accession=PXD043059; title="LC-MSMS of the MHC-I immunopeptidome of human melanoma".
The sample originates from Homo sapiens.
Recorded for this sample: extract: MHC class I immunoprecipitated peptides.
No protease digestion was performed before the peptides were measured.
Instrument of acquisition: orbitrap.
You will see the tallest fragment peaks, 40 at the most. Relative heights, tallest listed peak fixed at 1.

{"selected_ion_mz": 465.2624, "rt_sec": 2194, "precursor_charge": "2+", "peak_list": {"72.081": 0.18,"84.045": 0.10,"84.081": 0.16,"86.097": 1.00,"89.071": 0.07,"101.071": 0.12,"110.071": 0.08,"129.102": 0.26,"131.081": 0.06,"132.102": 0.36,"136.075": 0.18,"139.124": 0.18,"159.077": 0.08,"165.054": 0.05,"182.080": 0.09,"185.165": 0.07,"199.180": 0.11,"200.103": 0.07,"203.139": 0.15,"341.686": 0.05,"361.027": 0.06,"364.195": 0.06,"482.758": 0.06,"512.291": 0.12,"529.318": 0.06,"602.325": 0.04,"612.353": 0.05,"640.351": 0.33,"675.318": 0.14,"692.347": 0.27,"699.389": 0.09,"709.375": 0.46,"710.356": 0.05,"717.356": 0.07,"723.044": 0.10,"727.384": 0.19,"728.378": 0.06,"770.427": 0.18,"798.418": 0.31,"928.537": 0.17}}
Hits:
* AARVNQSAL: 0.99
Mass error: +1.3 ppm
Bond coverage: 4 of 8
Source protein: DCC-interacting protein 13-alpha (APPL1, Q9UKG1)
Residues: 387-395
Observed mass: 928.510 Da
Assigned peaks: 72.081: immonium V; 84.045: immonium Q-NH3; 86.097: immonium L/I; 101.071: immonium Q; 131.081: int. SA-CO; 132.102: y1; 159.077: int. SA; 203.139: y2; 364.195: b7++; 512.291: b5; 612.353: a6; 640.351: b6; 699.389: a7; 709.375: b7-H2O; 710.356: b7-NH3; 727.384: b7; 770.427: a8; 798.418: b8